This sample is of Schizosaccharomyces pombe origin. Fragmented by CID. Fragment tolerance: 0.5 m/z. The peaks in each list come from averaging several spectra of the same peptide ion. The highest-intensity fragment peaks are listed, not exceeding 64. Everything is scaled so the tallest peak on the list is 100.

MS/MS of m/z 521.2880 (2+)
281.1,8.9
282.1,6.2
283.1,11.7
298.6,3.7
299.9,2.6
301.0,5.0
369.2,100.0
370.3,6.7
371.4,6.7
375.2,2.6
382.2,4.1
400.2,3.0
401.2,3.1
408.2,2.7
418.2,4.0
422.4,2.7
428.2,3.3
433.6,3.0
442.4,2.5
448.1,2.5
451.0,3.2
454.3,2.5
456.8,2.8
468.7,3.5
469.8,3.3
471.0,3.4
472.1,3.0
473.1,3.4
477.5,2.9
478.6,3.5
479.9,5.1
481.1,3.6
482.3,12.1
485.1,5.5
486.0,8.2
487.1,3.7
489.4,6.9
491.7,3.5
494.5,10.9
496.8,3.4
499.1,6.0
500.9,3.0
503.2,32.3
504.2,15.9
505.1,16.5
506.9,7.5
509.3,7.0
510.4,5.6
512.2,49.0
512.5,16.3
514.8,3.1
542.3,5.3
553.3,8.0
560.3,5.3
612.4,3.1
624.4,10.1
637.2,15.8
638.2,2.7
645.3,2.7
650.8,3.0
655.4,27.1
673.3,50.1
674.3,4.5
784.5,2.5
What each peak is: 369.2 (y(3)), 482.3 (y(4)), 553.3 (y(5)), 624.4 (y(6)), 418.2 (b(5)), 560.3 (b(7)), 673.3 (b(8)), 400.2 (b(5)-H2O), 542.3 (b(7)-H2O), 655.4 (b(8)-H2O), 512.2 (precursor-H2O^2), 370.3 (y(3) 13C), 674.3 (b(8) 13C)
Proposed peptide: SASTAAALPPR (0.99)
PTMs: none
Calculated monoisotopic mass: 1040.5615 Da
Explained intensity: 49%
Source protein: Uncharacterized protein C6C3.02c (SPAC6C3.02c, Q10307)
Protein positions: 19-29
Order not fixed by the main ion series: S1-A5, P9-R11